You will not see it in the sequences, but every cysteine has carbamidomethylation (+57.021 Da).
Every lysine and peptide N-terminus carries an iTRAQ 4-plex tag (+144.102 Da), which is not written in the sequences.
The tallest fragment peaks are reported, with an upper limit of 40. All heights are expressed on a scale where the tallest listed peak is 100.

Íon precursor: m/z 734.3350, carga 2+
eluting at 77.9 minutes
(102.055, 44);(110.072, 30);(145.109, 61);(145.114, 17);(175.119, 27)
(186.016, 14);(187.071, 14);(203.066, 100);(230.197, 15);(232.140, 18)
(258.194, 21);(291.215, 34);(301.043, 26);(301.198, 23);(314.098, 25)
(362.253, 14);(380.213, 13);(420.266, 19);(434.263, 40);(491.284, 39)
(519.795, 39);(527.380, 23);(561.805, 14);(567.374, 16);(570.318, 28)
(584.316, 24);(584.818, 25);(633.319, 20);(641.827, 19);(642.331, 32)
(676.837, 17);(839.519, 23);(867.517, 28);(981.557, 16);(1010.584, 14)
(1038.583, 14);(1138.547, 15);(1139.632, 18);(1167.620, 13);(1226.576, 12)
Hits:
- LIRGPGENGEDS(+79.97), 0.99
Chemical formula: C54[13C]3H95N17[15N]O25P
Mass error: +2.0 ppm
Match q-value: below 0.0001
Protein match: Twinfilin-2 (Twf2, Q9Z0P5)
Organism: Mus musculus
Order not fixed by the main ion series: I2-R3, G4-E7
Peak assignments: 102.055 = imm E, 145.109 = intact tag, 186.016 = y1+, 187.071 = int GE, 203.066 = y2-H3PO4+, 230.197 = a1+, 258.194 = b1+, 301.043 = y2+, 434.263 = b7++, 491.284 = b8++, 519.795 = b9++, 527.380 = b3+, 567.374 = b4-NH3+, 584.316 = b10++, 584.818 = b10++ M+1, 633.319 = b11-NH3++, 641.827 = b11++, 839.519 = a7+, 867.517 = b7+, 981.557 = b8+, 1010.584 = a9+, 1038.583 = b9+, 1139.632 = a10+, 1167.620 = b10+

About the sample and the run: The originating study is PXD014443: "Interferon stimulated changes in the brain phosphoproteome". The sample analysed here came from Mus musculus. Sample details: material: primary astrocytes; extract: singly phosphorylated peptides; fraction: 2. enzyme=trypsin. Mass spectrometer: Q Exactive.